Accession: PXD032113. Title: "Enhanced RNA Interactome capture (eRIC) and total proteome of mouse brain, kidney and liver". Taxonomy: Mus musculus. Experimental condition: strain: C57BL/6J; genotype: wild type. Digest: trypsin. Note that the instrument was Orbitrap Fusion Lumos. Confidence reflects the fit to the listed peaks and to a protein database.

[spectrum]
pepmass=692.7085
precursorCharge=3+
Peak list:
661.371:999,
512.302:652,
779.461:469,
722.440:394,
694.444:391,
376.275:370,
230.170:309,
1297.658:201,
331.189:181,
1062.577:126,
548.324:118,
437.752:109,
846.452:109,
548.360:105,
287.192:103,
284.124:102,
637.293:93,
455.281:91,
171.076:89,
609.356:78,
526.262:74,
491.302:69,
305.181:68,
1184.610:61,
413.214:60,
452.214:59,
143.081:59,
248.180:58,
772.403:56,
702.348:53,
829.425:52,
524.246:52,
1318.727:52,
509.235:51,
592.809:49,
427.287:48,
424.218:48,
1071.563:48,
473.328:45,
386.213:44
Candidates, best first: {"[TMT6plex]-GPAGPIGP[Oxidation]P[Oxidation]GPAGQP[Oxidation]GDK[TMT6plex]": "highly likely, 90%"}
PTMs: a TMT 6/10/11-plex tag on the N-terminus, oxidation on P8, oxidation on P9, oxidation on P15 and a TMT 6/10/11-plex tag on K18; Formula: C85[13C]8H148N22[15N]2O29; Monoisotopic mass: 2075.1053 Da; Bonds covered: 14 of 17; Observed mass: 2075.104 Da; Order not shown by the fragments: P2-A3, P11-A12, G13-Q14
Annotated peaks:
143.081  int. GP[Oxidation]-CO
171.076  int. GP[Oxidation]
230.170  tag ion
284.124  int. GP[Oxidation]P[Oxidation]
287.192  b1+
331.189  y4++
376.275  y1+
386.213  y5-H2O++
427.287  a3+
452.214  int. P[Oxidation]P[Oxidation]GPA
455.281  b3+
491.302  y2+
509.235  int. P[Oxidation]P[Oxidation]GPAG
512.302  b4+
524.246  int. P[Oxidation]GPAGQ
548.324  y3+
592.809  y10++
609.356  b5+
661.371  y4+
694.444  a6+
722.440  b6+
772.403  y5-NH3+
779.461  b7+
829.425  y6-NH3+
846.452  y6+
1062.577  b10+
1071.563  y9+
1184.610  y10+
1297.658  y11+